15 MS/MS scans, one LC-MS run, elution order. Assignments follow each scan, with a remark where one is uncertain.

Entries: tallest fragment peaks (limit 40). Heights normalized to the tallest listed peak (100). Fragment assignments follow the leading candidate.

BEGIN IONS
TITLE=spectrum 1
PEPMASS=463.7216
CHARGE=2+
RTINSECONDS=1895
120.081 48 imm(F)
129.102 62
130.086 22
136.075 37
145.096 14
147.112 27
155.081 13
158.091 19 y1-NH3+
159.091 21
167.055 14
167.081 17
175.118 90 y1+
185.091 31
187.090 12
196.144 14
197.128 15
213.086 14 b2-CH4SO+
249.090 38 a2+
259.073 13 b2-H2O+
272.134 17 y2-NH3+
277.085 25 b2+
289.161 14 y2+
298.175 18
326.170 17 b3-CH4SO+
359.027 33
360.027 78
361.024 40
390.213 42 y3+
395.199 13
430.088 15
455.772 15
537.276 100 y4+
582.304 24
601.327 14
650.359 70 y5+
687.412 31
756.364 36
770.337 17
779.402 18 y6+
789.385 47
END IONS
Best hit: M[Oxidation]ELFTNR
ID confidence: 99%
Elemental formula: C39H63N11O13S
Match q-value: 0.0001
Residues whose order the peaks leave open: none

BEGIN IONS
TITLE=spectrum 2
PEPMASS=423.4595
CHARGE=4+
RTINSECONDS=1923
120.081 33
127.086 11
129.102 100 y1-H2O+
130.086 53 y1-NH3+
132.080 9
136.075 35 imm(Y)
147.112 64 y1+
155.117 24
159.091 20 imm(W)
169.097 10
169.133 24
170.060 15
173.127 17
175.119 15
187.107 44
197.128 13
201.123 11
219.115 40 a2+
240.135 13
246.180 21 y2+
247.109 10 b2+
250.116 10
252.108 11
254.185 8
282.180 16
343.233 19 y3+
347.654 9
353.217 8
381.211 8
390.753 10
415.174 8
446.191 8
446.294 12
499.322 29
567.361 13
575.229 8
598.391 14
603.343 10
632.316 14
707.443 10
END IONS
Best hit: M[Oxidation]VAAYEHSEWKPVK
ID confidence: 90%
Elemental formula: C77H115N19O22S
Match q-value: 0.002
Residues whose order the peaks leave open: M1-V2, A3-K11

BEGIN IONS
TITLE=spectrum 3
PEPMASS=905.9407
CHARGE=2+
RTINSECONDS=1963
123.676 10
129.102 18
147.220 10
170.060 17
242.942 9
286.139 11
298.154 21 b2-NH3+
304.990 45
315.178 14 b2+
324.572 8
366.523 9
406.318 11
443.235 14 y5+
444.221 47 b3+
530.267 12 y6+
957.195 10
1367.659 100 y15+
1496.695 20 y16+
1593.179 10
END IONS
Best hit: WKEPGSSGPQNLSGPGGR
ID confidence: 60%

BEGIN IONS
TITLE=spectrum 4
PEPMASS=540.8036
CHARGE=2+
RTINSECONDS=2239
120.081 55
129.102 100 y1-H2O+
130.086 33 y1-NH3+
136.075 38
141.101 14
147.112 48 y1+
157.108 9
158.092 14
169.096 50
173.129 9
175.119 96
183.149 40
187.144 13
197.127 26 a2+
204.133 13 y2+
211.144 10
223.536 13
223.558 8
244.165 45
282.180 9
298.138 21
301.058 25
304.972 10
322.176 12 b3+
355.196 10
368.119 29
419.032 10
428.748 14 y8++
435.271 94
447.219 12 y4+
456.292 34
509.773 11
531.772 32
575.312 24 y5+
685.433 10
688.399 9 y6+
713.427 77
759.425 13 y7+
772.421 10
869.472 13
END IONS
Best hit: [Gln->pyro-Glu]-QLPAIKNEGK
ID confidence: 99%
Elemental formula: C48H81N13O15
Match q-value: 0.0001
Residues whose order the peaks leave open: Q1-L2, N7-E8

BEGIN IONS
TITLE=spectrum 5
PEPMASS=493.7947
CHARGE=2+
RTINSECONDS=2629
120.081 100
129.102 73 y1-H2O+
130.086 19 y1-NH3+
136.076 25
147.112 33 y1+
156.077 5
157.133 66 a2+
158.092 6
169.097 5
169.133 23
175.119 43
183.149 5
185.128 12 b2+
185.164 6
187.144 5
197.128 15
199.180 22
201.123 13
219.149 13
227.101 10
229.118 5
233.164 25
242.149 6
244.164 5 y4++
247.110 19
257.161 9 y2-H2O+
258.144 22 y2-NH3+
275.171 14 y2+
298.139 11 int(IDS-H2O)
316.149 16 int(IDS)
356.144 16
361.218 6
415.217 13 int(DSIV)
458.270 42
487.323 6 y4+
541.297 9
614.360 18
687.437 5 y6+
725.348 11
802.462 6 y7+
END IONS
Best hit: AIDSIVIQK
ID confidence: 99%
Elemental formula: C44H79N11O14
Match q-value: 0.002
Residues whose order the peaks leave open: A1-I2, S4-I5, V6-I7

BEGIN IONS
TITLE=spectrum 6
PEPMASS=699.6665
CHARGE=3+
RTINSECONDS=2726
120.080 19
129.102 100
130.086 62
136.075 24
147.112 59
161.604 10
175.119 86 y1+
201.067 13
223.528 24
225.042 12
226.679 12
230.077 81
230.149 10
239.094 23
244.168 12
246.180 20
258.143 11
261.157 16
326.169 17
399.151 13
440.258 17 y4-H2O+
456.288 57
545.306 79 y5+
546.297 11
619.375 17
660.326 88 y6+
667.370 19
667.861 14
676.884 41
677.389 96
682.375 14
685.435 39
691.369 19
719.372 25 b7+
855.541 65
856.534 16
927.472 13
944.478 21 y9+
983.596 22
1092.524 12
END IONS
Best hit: KGSM[Oxidation]ISVMSSEGNIDSPVSR
ID confidence: 80%
Next best: KGSMISVM[Oxidation]SSEGNIDSPVSR [5%]
The peaks do not settle the modification site.

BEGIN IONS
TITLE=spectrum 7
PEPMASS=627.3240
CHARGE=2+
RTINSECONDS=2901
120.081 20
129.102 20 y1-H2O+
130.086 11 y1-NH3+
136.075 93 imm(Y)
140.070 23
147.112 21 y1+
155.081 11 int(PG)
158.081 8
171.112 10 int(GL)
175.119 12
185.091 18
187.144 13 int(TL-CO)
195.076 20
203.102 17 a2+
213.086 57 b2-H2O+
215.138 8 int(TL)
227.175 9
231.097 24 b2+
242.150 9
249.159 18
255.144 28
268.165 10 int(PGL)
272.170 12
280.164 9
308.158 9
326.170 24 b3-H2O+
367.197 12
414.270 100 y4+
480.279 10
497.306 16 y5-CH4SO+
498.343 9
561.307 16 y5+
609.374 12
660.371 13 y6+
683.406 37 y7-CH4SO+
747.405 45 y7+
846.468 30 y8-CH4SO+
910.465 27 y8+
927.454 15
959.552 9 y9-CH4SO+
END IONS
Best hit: ETLYSVM[Oxidation]PGLK
ID confidence: 99%
Elemental formula: C56H92N12O18S
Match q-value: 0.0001
Residues whose order the peaks leave open: E1-T2, P8-L10

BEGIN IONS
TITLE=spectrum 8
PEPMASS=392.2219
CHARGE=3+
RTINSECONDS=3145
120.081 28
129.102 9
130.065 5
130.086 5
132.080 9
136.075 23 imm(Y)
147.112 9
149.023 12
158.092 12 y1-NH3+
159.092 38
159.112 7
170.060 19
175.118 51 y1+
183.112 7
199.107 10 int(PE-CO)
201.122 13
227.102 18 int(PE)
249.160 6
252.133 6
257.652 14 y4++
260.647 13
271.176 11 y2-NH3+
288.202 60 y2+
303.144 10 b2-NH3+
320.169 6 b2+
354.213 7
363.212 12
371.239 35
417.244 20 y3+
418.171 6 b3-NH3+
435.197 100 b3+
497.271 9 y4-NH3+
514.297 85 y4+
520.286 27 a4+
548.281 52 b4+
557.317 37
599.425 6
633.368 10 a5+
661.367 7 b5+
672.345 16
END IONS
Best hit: YRDILPEIR
ID confidence: 99%
Elemental formula: C53H87N15O15
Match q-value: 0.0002
Residues whose order the peaks leave open: Y1-R2

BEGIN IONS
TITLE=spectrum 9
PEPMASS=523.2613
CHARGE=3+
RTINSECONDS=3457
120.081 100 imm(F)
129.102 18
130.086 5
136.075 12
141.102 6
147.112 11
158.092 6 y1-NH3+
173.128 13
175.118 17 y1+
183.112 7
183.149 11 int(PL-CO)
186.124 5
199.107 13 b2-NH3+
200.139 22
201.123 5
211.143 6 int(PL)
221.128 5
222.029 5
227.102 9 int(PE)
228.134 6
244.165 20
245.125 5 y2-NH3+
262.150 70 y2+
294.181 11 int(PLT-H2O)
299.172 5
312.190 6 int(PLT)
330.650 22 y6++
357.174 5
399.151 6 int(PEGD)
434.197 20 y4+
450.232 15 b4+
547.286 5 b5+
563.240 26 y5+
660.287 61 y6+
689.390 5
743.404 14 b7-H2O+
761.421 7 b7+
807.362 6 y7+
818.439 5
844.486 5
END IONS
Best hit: KSSFPLTFPEGDSR
ID confidence: 99%
Elemental formula: C70H106N18O23
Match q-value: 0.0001
Residues whose order the peaks leave open: K1-F4, L6-T7, G11-D12

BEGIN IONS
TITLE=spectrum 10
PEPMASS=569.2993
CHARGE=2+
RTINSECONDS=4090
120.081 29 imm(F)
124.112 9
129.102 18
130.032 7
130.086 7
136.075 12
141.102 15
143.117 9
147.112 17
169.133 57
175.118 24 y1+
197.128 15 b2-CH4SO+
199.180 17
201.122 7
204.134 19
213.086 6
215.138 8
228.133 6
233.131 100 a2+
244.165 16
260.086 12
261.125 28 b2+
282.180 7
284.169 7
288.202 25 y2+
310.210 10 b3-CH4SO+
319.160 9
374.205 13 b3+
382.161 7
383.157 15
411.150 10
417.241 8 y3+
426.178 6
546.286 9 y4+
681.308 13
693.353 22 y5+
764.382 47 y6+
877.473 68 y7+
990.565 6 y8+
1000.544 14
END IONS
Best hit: M[Oxidation]ILAFEELR
ID confidence: 99%
Elemental formula: C51H84N12O15S
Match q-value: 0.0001
Residues whose order the peaks leave open: none

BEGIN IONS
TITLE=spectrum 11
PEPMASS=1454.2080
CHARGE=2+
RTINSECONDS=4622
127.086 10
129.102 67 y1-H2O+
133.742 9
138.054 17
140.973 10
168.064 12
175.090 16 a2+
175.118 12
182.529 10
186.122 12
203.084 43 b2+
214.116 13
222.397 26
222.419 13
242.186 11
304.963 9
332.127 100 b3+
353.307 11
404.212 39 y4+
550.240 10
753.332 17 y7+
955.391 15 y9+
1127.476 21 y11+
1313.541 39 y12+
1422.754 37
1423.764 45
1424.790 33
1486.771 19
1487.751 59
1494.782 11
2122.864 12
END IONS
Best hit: AMELKPLNVSNNALVWTASDYADGEAK
ID confidence: 90%
Elemental formula: C127H199N33O43S
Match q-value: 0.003
Residues whose order the peaks leave open: A1-M2, L4-V15, T17-A18, S19-D20, Y21-D23, G24-K27

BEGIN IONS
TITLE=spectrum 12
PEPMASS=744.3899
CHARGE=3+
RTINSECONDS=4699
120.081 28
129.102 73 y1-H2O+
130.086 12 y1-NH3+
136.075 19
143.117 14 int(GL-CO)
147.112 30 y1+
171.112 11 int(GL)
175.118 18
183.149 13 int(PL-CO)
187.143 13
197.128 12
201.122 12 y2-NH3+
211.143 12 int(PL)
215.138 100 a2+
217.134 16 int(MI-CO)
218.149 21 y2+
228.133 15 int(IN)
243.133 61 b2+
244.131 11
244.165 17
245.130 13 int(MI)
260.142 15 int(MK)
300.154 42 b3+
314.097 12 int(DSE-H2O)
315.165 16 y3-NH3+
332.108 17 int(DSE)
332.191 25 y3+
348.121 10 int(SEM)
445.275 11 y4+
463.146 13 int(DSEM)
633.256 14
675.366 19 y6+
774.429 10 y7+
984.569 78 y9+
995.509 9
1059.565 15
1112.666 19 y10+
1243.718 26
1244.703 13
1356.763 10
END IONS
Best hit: IEGLDSEMIMKPLVTEINAK
ID confidence: 99%
Elemental formula: C97H167N23O32S2
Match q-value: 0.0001
Residues whose order the peaks leave open: I1-E2, L4-M10, P12-L13, T15-E16

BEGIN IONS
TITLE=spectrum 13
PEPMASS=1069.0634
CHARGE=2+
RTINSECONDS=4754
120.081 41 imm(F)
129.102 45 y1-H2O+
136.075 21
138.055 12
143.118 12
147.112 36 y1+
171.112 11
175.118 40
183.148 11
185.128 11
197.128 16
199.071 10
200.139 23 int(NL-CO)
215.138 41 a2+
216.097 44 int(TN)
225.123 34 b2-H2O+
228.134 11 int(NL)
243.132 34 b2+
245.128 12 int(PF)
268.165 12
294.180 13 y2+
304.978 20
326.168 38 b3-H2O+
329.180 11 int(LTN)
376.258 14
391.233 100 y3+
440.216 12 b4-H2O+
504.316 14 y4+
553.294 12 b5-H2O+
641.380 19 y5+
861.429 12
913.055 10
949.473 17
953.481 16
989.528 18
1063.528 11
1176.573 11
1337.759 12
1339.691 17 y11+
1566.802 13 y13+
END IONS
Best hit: ELTNLNLNDNELIHLPFK
ID confidence: 90%
Elemental formula: C96H153N25O30
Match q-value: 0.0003
Residues whose order the peaks leave open: E1-L2, T3-L5, N6-L7, N8-I13

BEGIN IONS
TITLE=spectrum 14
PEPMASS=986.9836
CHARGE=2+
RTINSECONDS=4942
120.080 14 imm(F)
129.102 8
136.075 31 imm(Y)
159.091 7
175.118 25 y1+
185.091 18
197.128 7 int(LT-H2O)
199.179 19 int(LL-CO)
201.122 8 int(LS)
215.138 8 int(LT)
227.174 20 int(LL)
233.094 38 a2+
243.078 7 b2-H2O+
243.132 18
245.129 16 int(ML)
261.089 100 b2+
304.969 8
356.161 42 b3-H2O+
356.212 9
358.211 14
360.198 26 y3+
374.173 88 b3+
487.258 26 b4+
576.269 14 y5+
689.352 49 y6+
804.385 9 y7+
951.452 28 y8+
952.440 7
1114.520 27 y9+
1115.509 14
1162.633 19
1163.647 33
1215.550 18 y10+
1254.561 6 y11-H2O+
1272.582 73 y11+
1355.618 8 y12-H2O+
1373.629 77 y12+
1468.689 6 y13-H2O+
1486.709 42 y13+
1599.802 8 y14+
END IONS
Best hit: EMLLLTGTYFDLSEGQR
ID confidence: 99%
Elemental formula: C87H137N21O29S
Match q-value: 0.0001
Residues whose order the peaks leave open: E1-M2, S13-E14, G15-Q16

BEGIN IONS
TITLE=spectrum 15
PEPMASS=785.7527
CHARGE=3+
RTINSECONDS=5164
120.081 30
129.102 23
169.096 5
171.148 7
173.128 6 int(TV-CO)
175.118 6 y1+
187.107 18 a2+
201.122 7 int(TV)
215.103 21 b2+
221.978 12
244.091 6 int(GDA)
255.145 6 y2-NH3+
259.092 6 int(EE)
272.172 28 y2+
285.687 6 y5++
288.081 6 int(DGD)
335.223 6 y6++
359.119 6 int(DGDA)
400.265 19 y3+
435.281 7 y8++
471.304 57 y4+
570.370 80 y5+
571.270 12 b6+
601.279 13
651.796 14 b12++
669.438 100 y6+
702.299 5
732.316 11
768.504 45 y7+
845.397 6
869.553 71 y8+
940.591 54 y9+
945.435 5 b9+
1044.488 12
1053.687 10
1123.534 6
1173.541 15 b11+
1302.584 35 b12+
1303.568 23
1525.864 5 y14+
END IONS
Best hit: VDGDALMKDVEEIATVVVAKPR
ID confidence: 99%
Elemental formula: C102H175N27O34S
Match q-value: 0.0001
Residues whose order the peaks leave open: V1-D2, G3-L6, M7-K8, V10-E11

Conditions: The sample was obtained from Mus musculus. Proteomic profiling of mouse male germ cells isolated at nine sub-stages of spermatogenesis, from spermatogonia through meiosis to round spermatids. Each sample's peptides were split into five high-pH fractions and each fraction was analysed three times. Enzyme used for proteolysis: trypsin. How were the spectra acquired? On Q Exactive HF, using HCD.